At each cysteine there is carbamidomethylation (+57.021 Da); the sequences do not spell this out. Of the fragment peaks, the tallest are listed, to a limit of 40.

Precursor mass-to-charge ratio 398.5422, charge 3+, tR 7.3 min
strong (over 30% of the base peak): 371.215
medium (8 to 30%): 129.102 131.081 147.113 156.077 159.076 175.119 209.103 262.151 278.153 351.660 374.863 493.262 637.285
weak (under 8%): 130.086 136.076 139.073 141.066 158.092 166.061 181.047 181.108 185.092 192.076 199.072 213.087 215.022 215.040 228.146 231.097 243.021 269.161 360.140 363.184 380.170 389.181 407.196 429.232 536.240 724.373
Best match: AHQLRPNDSR
Est. probability: 90%
Mods: none
Explained intensity: 18%
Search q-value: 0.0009
Protein: Cell division cycle protein 23 homolog (CDC23, Q9UJX2)
Taxon: Homo sapiens
Precursor neutral mass: 1192.605 Da
Fragment ions: 262.151 (y2+); 493.262 (y8++); 175.119 (y1+); 374.863 (y9+++); 209.103 (b2+); 181.108 (a2+); 158.092 (y1-NH3+); 429.232 (y7++)

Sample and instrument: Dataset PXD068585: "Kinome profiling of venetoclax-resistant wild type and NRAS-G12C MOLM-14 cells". The sample was prepared from Homo sapiens. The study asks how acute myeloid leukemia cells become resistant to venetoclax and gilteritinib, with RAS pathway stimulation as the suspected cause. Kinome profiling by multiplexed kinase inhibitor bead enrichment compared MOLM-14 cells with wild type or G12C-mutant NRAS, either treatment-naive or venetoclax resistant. Recorded for this sample: strain: MOLM-14; material: cells; genotype: NRAS G12C; extract: multiplexed kinase inhibitor bead enrichment. Proteolytic enzyme: trypsin. Tandem mass spectra were obtained on Q Exactive HF by means of HCD fragmentation.